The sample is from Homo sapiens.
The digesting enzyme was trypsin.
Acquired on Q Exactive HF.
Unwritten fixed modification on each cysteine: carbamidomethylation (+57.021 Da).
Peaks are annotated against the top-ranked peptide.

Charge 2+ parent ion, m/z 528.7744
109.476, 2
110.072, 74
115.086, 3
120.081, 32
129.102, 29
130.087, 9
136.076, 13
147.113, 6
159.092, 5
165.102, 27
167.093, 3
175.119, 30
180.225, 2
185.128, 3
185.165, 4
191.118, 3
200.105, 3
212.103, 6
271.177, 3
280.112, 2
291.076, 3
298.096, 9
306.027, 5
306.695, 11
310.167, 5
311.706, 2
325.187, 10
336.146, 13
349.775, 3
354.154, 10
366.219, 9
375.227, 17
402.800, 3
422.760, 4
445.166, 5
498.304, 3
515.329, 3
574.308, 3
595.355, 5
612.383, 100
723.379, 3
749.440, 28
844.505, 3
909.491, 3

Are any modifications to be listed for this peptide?
The answer is no.

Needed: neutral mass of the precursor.
The m/z less the proton mass (1.00728), all multiplied by 2, is 1055.534 Da.

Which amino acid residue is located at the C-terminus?
Arginine, R.

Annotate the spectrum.
mz,ion
110.072,H immonium
120.081,F immonium
175.119,y1
212.103,int PN
271.177,y2-NH3
280.112,a2
298.096,int CH
306.695,y5++
325.187,int PNI
375.227,y6++
445.166,b3
498.304,y4-NH3
515.329,y4
595.355,y5-NH3
612.383,y5
749.440,y6

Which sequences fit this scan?
FCHPNIIR
How sure: 95%

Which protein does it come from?
Isoform CYP4F3B of Cytochrome P450 4F3 (CYP4F3, Q08477-2), residues 101 to 108.

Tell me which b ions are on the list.
b3.